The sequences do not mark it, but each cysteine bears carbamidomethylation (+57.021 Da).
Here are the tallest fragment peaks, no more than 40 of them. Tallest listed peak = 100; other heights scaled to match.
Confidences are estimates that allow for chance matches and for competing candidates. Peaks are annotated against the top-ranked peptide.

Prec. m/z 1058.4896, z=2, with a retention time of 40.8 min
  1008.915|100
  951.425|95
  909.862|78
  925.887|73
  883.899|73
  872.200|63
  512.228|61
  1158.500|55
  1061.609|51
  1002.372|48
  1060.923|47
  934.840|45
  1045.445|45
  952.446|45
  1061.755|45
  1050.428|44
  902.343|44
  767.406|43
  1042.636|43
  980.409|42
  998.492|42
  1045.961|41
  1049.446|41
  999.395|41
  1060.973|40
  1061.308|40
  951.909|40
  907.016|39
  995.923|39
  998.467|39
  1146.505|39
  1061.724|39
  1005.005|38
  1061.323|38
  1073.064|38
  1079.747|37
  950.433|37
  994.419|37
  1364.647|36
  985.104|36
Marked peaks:
- 950.43: y9
- 951.43: y17^2
- 512.23: b4
Likeliest peptide: TIHCPEELSVGNPEGAFMK
Probability correct: 45%
Observed mass: 2114.965 Da

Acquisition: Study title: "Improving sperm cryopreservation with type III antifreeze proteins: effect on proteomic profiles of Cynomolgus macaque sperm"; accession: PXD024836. Sample conditions: organism: Macaca fascicularis; material: sperm. Proteolysis: trypsin. Note that the instrument was timsTOF Pro.